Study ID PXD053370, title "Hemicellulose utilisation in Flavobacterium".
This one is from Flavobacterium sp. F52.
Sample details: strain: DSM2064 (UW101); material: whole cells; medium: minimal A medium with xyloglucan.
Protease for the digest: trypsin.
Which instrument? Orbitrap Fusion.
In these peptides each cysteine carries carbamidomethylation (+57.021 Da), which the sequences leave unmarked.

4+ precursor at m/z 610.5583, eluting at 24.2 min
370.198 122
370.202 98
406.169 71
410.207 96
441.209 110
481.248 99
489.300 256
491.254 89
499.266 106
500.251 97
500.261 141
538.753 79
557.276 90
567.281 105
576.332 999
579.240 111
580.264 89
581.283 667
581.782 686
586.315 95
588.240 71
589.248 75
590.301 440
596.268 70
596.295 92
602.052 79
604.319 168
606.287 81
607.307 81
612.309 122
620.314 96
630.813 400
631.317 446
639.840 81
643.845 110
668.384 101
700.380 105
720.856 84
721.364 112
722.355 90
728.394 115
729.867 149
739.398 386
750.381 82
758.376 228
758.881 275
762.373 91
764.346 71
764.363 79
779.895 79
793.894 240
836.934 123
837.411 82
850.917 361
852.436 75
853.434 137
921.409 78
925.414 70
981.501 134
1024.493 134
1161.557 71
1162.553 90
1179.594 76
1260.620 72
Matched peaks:
370.202 y6++
406.169 internal GANY
441.209 internal PTGAN
489.300 y4
491.254 y9++
499.266 internal VYVH
576.332 y5
581.283 b9++
581.782 y11-NH3++
590.301 y11++
630.813 b10++
631.317 y12-NH3++
639.840 y12++
720.856 b12-H2O++
721.364 b12-NH3++
722.355 b19+++
729.867 b12++
739.398 y6
758.376 b13++
758.881 b13++ isotope
762.373 b6
793.894 b14++
850.917 b15++
853.434 y7
925.414 b7
981.501 y9
1024.493 b8
1161.557 b9
1162.553 y11-NH3
1179.594 y11
1260.620 b10
Peptide candidates:
1) FEEKEVYVHVPTGANYSDVKK, 0.99
Modified residues: none
Chemical formula: C111H167N27O35
Calculated monoisotopic mass: 2438.2118 Da
Measured neutral mass: 2438.204 Da